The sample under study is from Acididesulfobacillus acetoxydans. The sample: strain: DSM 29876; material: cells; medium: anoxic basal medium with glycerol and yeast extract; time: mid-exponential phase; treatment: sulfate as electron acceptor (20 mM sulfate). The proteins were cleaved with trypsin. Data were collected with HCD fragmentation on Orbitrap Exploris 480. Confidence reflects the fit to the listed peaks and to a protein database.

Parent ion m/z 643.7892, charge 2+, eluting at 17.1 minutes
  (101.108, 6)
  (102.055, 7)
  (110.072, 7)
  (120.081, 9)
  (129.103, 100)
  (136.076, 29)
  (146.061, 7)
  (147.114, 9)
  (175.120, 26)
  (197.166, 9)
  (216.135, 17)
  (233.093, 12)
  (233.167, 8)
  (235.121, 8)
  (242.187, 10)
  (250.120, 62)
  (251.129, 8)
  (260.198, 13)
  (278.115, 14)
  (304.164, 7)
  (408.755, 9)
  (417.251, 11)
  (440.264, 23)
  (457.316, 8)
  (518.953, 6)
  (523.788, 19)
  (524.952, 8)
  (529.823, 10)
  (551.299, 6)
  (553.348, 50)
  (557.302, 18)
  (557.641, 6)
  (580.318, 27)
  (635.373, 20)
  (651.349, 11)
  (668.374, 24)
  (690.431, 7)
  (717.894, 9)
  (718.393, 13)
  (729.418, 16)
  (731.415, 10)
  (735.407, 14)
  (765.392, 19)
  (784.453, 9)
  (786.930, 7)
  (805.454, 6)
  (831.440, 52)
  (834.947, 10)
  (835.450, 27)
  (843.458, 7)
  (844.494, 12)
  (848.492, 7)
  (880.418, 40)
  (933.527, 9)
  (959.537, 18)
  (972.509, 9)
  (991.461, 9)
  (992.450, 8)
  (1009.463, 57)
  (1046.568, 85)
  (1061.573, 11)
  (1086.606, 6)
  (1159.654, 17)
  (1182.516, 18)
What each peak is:
102.055  immonium E
136.076  immonium Y
175.120  y1
250.120  a2
278.115  b2
304.164  y2
417.251  y3
580.318  y4
651.349  y5
765.392  y6
880.418  y7
991.461  y8-H2O
1009.463  y8
Peptide: NYEDNAYLER (99%)
Mods: none
Elemental formula: C55H79N15O21
Theoretical neutral mass: 1285.5575 Da
Mass error: +4.9 ppm
Explained intensity: 28%
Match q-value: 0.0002
Residues whose order the peaks leave open: N1-Y2
Probably mixed in: M[+15.9949]KIKDVIIENPEKDLK, 3+, precursor 643.70. Ions: y1 147.114, y2 260.198, y6 729.418, b6 731.415, y7 843.458, y8 972.509